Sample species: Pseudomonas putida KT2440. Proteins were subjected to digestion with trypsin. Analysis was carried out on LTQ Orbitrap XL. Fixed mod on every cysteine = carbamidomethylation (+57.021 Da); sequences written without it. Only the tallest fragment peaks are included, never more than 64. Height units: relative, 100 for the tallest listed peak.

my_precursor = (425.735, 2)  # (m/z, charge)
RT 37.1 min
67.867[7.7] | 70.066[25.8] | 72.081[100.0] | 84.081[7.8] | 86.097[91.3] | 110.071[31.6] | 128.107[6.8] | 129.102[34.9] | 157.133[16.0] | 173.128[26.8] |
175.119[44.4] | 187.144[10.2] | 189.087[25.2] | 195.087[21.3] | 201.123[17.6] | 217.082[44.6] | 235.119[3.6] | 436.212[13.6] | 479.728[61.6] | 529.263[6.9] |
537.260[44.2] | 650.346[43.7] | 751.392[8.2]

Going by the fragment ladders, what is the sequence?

Charge 2+ and m/z 425.735 put the neutral mass of the precursor at 849.455 Da.

From the C-terminus, the y series, with water plus one proton (19.018) as its origin:
y1 175.119: +156.101 = R
y 436.212: +261.093 = maybe C(+57.02) + T, or F + N, or M(+15.99) + N; order not shown
y 537.260: +101.048 = T
y 650.346: +113.086 = L/I
y 751.392: +101.046 = T
Difference between MH+ and the last y ion: 99.07 = V

These singly charged ions give only part of the sequence: VTLT<261.093>R. L = Leu or Ile.

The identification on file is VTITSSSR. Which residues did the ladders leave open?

Gap 261.093 -> SSS (261.096)
Calculated mass 849.456 Da; observed 849.455 Da.

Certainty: 0.99
Annotation: y1 = 175.12, y4 = 436.21, y5 = 537.26, y6 = 650.35, y7 = 751.39, b2 = 201.12, a2 = 173.13, internal-TS = 189.09, Imm-V = 72.08, Imm-L/I = 86.10